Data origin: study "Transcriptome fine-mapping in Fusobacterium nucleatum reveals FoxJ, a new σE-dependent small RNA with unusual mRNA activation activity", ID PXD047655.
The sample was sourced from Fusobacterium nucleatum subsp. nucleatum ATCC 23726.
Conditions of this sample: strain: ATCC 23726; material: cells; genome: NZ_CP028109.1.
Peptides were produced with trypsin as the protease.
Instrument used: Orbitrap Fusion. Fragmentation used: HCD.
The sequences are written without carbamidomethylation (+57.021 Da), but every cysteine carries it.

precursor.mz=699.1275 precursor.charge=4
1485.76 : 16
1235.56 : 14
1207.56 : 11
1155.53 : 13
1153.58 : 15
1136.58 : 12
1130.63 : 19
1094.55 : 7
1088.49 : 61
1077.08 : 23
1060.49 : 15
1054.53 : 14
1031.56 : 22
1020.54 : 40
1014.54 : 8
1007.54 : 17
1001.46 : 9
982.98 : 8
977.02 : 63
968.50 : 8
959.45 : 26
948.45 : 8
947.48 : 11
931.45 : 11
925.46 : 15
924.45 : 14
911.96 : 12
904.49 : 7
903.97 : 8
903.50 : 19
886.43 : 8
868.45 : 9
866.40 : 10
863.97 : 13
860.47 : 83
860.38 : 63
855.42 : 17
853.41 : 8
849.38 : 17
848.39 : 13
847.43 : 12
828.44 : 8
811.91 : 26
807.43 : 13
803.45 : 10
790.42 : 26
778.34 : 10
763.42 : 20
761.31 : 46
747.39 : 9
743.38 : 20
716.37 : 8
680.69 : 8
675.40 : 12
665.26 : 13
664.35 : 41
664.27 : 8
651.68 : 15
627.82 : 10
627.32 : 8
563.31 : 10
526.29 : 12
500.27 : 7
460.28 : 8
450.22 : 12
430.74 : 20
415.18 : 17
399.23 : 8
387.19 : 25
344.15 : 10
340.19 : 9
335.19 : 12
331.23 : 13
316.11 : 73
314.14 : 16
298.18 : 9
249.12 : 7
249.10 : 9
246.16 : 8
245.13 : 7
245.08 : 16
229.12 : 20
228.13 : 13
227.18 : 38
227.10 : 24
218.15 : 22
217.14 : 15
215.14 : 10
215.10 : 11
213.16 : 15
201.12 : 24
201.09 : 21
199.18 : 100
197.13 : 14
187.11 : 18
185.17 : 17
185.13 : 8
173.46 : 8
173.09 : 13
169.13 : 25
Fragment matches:
199.18: a2
316.11: internal-AED
977.02: y17²⁺
664.35: b18³⁺
1020.54: y18²⁺
227.18: b2
201.12: y2-NH3
1077.08: y19²⁺
218.15: y2
743.38: y13²⁺
415.18: internal-AEDV
1485.76: y13
314.14: internal-SPE
651.68: y17³⁺
863.97: y15²⁺
331.23: y3
807.43: y14²⁺
344.15: internal-EDV
803.45: y7
340.19: internal-PEI
298.18: internal-LSP
680.69: y18³⁺
968.50: y17-NH3²⁺
460.28: y4
Assignment: IIAEDVLSPEIKPARENDTLEEIAK
Posterior probability: 90%
PTMs: none
Chemical formula: C122H205N31O43
Calculated monoisotopic mass: 2792.4808 Da
Precursor mass error: +0.0 ppm
Explained intensity: 34%
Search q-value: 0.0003
Measured neutral mass: 2792.481 Da
Likely also present: SDDRTGEVVEFPVTLDTSK (3+, m/z 699.01): y3 335.19, y4 450.22, y5 563.31, b7 761.31, y7 763.42, b8 860.38, y8 860.47, b9 959.45, y9 1007.54, b10 1088.49, y10 1136.58, b11 1235.56